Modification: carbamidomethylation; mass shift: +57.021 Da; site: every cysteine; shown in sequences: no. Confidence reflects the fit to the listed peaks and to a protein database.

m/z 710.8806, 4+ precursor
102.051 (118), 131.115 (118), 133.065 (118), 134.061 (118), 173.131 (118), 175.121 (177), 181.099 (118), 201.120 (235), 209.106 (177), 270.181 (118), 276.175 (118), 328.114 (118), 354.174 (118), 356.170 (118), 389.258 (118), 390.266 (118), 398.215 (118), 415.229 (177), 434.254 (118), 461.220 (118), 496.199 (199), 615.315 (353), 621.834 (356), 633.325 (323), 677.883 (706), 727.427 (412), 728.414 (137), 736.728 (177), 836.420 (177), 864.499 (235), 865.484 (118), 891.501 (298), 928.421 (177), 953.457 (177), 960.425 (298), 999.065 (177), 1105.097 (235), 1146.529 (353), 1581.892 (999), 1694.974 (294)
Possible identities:
- FAIETAPDDVSIQVLSPCRPDLIKR: fairly confident
PTMs: only the fixed ones
Chemical formula: C125H206N34O39S
Monoisotopic mass: 2839.4902 Da
Error: +1.1 ppm
Share of listed intensity explained: 51%
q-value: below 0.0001
Order not shown by the fragments: F1-A6, P7-D9, L15-K24
Assigned peaks: y13 1581.892, y11^2 677.883, y12^2 727.427, b6-18 615.315, b11 1146.529, b6 633.325, y15^2 891.501, b9 960.425, y14 1694.974, y1 175.121, y19^3 736.728, internal PDD 328.114

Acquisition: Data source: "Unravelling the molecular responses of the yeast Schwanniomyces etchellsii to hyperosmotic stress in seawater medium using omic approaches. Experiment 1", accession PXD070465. Experimental condition: organism: Schwanniomyces etchellsii; strain: CECT 11406; material: yeast cells. The proteins underwent trypsin digestion. Spectra from TripleTOF 6600+.